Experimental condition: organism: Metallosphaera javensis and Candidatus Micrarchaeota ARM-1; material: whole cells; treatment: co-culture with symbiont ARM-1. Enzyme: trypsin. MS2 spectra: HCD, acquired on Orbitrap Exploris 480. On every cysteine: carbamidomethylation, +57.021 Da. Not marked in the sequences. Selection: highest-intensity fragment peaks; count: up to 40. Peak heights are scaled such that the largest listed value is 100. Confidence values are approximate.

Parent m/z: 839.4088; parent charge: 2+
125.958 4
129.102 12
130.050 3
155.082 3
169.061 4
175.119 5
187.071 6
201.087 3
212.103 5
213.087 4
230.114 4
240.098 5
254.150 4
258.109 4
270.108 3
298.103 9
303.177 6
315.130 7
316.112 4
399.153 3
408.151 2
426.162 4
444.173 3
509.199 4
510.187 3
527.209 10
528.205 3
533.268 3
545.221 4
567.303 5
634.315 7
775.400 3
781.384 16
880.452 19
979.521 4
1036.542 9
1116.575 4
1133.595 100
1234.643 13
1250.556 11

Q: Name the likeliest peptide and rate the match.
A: {"EGEQTPGVVFTTEQR": "very strong, 99%"}

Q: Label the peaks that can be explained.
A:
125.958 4 unassigned
129.102 12 unassigned
130.050 3 unassigned
155.082 3 internal PG
169.061 4 b(2)-H2O
175.119 5 y(1)
187.071 6 b(2)
201.087 3 unassigned
212.103 5 internal QT-H2O
213.087 4 unassigned
230.114 4 internal QT
240.098 5 internal EQ-H2O
254.150 4 internal PGV
258.109 4 internal EQ
270.108 3 unassigned
298.103 9 b(3)-H2O
303.177 6 y(2)
315.130 7 internal GEQ
316.112 4 b(3)
399.153 3 unassigned
408.151 2 unassigned
426.162 4 b(4)-H2O
444.173 3 b(4)
509.199 4 unassigned
510.187 3 unassigned
527.209 10 b(5)-H2O
528.205 3 unassigned
533.268 3 y(4)
545.221 4 b(5)
567.303 5 y(10)^2+
634.315 7 y(5)
775.400 3 unassigned
781.384 16 y(6)
880.452 19 y(7)
979.521 4 y(8)
1036.542 9 y(9)
1116.575 4 y(10)-NH3
1133.595 100 y(10)
1234.643 13 y(11)
1250.556 11 unassigned

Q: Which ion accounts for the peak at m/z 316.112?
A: The peak at m/z 316.112 is the ion b(3), which here means the first 3 residues (EGE), charge 1+.